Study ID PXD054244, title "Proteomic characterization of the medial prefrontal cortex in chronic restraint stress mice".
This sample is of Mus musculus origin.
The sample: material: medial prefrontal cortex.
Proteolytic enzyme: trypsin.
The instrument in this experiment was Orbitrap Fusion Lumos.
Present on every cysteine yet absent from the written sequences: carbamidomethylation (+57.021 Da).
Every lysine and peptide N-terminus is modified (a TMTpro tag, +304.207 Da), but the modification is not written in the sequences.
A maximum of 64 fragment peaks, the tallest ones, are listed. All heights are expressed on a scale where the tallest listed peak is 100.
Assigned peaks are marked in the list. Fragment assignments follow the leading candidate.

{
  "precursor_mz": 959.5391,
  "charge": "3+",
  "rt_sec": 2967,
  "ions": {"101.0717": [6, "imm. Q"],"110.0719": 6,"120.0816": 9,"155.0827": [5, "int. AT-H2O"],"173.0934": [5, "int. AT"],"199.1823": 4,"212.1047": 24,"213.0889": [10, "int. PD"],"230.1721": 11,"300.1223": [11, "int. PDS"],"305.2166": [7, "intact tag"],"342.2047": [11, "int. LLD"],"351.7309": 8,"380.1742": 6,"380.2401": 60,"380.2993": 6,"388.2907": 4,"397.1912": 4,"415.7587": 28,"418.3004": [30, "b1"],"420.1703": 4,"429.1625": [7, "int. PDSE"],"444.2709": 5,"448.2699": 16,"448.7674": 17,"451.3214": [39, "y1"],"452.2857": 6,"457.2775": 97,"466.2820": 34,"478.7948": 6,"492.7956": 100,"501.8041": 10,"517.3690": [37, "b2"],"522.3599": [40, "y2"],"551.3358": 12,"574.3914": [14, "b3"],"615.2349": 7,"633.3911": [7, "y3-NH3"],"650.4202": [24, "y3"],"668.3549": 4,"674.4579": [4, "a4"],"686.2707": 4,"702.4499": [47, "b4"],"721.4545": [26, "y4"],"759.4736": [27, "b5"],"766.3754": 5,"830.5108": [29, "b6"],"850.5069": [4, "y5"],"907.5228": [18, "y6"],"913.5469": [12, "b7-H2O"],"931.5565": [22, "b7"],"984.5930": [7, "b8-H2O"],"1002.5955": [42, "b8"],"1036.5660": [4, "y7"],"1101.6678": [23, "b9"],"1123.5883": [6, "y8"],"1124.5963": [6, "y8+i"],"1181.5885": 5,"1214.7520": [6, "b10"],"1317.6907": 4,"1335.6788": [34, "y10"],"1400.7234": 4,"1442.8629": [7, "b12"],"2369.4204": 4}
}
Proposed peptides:
- LVGQGATAVLLDVPDSEGEAQAK, 99%
Monoisotopic mass: 2875.5788 Da; Precursor mass error: +5.8 ppm; Bond coverage: 20 of 22; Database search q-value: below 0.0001; Protein's organism: Mus musculus; Precursor neutral mass: 2875.595 Da